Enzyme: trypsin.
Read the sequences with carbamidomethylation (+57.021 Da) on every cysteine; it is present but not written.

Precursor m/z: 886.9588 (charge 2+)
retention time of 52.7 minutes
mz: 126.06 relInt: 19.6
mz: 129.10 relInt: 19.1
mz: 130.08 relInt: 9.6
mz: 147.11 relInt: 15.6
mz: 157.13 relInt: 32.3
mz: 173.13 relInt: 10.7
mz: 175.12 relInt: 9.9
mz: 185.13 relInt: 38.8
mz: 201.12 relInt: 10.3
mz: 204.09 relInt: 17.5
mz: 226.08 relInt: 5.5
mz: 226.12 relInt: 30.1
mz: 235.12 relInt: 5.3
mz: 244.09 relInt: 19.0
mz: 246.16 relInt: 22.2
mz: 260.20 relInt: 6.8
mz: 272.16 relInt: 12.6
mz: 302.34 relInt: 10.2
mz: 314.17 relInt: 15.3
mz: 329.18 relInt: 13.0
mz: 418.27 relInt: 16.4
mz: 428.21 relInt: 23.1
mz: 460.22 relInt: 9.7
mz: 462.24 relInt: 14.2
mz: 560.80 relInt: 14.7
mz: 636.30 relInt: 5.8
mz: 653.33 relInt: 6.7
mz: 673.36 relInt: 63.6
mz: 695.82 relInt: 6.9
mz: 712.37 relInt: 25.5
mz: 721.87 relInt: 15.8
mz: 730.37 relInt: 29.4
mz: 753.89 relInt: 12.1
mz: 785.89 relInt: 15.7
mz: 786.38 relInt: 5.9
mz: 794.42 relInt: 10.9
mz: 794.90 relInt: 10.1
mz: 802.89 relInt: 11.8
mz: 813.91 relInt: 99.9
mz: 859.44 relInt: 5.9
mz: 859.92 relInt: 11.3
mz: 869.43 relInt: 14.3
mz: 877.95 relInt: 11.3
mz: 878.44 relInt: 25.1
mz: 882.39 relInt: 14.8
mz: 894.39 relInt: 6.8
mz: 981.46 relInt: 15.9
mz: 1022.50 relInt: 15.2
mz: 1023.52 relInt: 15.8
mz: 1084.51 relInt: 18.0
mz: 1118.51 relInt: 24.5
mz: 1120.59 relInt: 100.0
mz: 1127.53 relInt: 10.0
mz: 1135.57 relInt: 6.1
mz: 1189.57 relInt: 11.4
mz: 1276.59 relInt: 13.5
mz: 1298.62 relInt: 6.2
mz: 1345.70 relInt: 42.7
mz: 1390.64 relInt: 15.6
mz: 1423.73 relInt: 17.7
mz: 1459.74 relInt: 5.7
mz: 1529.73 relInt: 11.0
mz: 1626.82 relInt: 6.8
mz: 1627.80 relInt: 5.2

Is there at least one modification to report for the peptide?
Modifications to report: none.

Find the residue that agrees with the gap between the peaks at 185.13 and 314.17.
Here the gap is 129.04, a match for glutamate (E) with its residue mass of 129.04.

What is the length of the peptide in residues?
Residue count: 16.

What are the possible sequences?
ALENPQPHPGWQGTLK
Reliability: very strong, 99%

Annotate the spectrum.
m/z 1120.59: y10
m/z 813.91: b15 2+
m/z 673.36: y12 2+
m/z 1345.70: y12
m/z 185.13: b2
m/z 157.13: a2
m/z 226.12: internal-PQ
m/z 730.37: y13 2+
m/z 878.44: parent-NH3 2+
m/z 428.21: b4
m/z 129.10: y1-H2O
m/z 244.09: internal-EN
m/z 418.27: y4
m/z 721.87: y13-NH3 2+
m/z 785.89: y14-H2O 2+
m/z 147.11: y1
m/z 314.17: b3
m/z 560.80: y10 2+
m/z 869.43: b8-H2O
m/z 272.16: internal-GTL
m/z 877.95: parent-H2O 2+
m/z 794.90: y14 2+
m/z 130.08: y1-NH3
m/z 1626.82: b15
m/z 260.20: y2
m/z 653.33: b6
m/z 786.38: y14-NH3 2+
m/z 636.30: b6-NH3
m/z 1459.74: y13
m/z 226.08: internal-EN-H2O
m/z 235.12: internal-PH